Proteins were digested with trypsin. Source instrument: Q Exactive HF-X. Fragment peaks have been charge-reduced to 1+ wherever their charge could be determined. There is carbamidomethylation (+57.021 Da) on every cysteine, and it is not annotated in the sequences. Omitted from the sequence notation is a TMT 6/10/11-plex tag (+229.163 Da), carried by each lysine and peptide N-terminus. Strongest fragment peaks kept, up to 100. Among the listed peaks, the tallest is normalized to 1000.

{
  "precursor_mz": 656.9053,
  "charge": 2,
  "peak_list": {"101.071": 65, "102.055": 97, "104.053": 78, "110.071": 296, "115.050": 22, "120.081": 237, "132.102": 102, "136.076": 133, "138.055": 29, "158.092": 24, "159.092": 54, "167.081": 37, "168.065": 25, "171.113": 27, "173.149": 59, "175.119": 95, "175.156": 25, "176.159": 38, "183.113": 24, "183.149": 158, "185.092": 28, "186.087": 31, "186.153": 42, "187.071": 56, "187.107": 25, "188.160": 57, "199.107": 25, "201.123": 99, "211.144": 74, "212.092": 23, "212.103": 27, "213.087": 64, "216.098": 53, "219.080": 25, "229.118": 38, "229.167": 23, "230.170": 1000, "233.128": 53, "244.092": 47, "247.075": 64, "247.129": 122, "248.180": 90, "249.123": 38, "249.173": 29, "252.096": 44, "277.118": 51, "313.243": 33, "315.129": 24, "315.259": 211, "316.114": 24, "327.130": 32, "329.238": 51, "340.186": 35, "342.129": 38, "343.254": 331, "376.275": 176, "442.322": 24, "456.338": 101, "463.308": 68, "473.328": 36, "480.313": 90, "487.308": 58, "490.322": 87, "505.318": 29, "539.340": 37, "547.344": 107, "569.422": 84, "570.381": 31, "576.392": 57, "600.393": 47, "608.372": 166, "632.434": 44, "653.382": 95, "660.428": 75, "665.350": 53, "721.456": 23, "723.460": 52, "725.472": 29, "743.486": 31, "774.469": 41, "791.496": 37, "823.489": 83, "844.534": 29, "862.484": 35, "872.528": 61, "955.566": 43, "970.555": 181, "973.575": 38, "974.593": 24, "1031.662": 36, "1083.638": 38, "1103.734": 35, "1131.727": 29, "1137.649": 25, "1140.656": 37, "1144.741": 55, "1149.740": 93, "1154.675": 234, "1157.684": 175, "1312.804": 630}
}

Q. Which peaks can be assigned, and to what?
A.
ion	m/z
y2+	539.340
y3+	653.382
y5+	823.489
y6+	970.555
b1+	343.254
b2+	490.322
b3+	547.344
b4+	660.428
b5+	774.469
b6+	1131.727
a1+	315.259
a4+	632.434
a6+	1103.734
precursor+	1312.804
F immonium	120.081
Y immonium	136.076
intact tag	230.170

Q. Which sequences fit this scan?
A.
* IFGINKY, probable

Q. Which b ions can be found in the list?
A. b1, b2, b3, b4, b5 and b6.

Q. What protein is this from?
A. ORM1-like protein 1 (ORMDL1, Q9P0S3), residues 147 to 153 (shared; other genes: 1).